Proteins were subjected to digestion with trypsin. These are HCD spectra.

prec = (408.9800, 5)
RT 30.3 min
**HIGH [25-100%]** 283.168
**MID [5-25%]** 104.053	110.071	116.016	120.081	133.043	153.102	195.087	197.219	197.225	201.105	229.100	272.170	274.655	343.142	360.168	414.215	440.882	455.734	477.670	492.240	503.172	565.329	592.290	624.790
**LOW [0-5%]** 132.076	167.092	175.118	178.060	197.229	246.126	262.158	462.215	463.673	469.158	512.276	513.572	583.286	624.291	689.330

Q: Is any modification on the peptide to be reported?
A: Yes, report carbamidomethylation on C4, carbamidomethylation on C8 and oxidation on M10.

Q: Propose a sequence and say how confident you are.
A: PMNC(cam)PGHC(cam)LM(ox)FDHRPR
Estimated confidence: high

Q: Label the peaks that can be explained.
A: 175.118 is y1; 272.170 is y2; 565.329 is y4; 283.168 is y4++; 414.215 is y6++; 624.291 is y9++; 462.215 is y10+++; 513.572 is y12+++; 229.100 is b2; 343.142 is b3; 503.172 is b4; 477.670 is b8++; 274.655 is y4-NH3++; 592.290 is y9-CH4SO++; 469.158 is b8-NH3++; 201.105 is a2; 167.092 is int. GH-CO; 195.087 is int. GH; 104.053 is immonium M; 110.071 is immonium H; 120.081 is immonium F; 133.043 is immonium C(cam); 624.790 is y9++ iso1

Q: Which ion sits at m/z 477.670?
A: What appears at m/z 477.670 is b8++, namely the first 8 residues (PMNCPGHC), charge 2+.

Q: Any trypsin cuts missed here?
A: No site was missed.

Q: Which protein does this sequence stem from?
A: Threonine--tRNA ligase 1, cytoplasmic (TARS1, P26639), residues 410 to 425.